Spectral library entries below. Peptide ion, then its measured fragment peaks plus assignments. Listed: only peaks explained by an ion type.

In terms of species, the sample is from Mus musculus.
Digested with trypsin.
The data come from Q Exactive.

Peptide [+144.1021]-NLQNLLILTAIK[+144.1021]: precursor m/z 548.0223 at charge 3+
145.108/41 whole tag
291.214/84 y1
372.235/9 b2
404.298/50 y2
475.336/33 y3
500.295/25 b3
576.384/44 y4
614.338/100 b4
689.466/21 y5
699.430/13 a5
727.422/86 b5
802.549/12 y6
840.507/50 b6
Assignment confidence: near certain, 98%

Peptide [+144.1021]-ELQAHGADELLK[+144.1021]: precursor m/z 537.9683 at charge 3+
110.071/100 imm H
145.108/50 whole tag
246.157/16 a1
274.151/11 b1
291.215/95 y1
362.199/15 b5 2+
390.709/17 b6 2+
404.299/32 y2
483.742/18 b8 2+
515.292/27 b3
517.383/11 y3
586.330/28 b4
889.513/14 y7
Assignment confidence: near certain, 99%

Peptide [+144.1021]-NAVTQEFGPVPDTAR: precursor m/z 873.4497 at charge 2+
145.108/20 whole tag
158.092/12 y1-NH3
175.119/53 y1
213.087/15 internal PD
230.113/12 internal TQ
231.157/11 a1
246.156/12 y2
259.152/66 b1
296.124/7 internal PDT-H2O
302.194/28 a2
314.134/21 internal PDT
330.190/95 b2
347.203/100 y3
359.155/8 internal TQE
385.171/11 internal PDTA
401.263/37 a3
429.258/55 b3
445.204/7 y4-NH3
512.295/29 b4-H2O
530.304/10 b4
542.257/38 y5-NH3
559.283/35 y5
658.365/16 b5
755.405/14 y7
787.407/16 b6
795.401/7 y8-NH3
812.426/29 y8
959.495/35 y9
1199.569/9 y11-NH3
1216.593/9 y11
1317.642/25 y12
Assignment confidence: near certain, 99%

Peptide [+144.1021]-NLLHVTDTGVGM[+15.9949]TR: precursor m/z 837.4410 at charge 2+
110.071/16 imm H
145.108/28 whole tag
175.119/39 y1
209.139/14 internal HV-CO
231.157/10 a1
237.135/17 internal HV
259.152/80 b1
276.167/11 y2
344.241/21 a2
372.236/100 b2
416.225/8 y4-CH4SO
457.325/28 a3
485.320/86 b3
594.385/26 a4
622.379/28 b4
673.362/91 y7-CH4SO
721.442/9 b5
737.363/12 y7
788.393/15 y8-CH4SO
889.437/62 y9-CH4SO
953.435/9 y9
988.505/59 y10-CH4SO
1125.562/75 y11-CH4SO
1189.559/9 y11
1238.646/19 y12-CH4SO
Assignment confidence: near certain, 99%

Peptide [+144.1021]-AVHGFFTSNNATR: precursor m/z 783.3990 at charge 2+
110.071/84 imm H
120.081/18 imm F
145.109/64 whole tag
158.092/10 y1-NH3
175.119/54 y1
188.151/42 a1
195.088/25 internal HG
209.140/10 internal VH-CO
216.146/88 b1
237.134/10 internal VH
287.219/26 a2
315.215/46 b2
342.155/12 internal HGF
424.280/29 a3
444.217/9 y4-NH3
452.274/9 b3
509.295/11 b4
656.364/10 b5
662.321/11 y6
763.368/26 y7
910.438/29 y8
1057.503/34 y9
1097.506/11 y10-NH3
1114.526/100 y10
1251.584/44 y11
1350.645/10 y12
Assignment confidence: near certain, 99%

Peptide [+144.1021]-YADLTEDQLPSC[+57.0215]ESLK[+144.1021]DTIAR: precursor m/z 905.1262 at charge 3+
136.076/17 imm Y
145.109/57 whole tag
175.119/67 y1
244.093/19 internal DQ
246.156/26 y2
308.172/13 b1
460.287/50 y4
494.237/100 b3
575.311/13 y5
588.348/10 internal SLK[+144.1021]D
607.321/27 b4
690.359/29 b5-H2O
708.368/23 b5
760.897/36 y12 2+
952.440/26 b7
1047.626/13 y8
1176.670/11 y9
1520.790/37 y12
Assignment confidence: near certain, 99%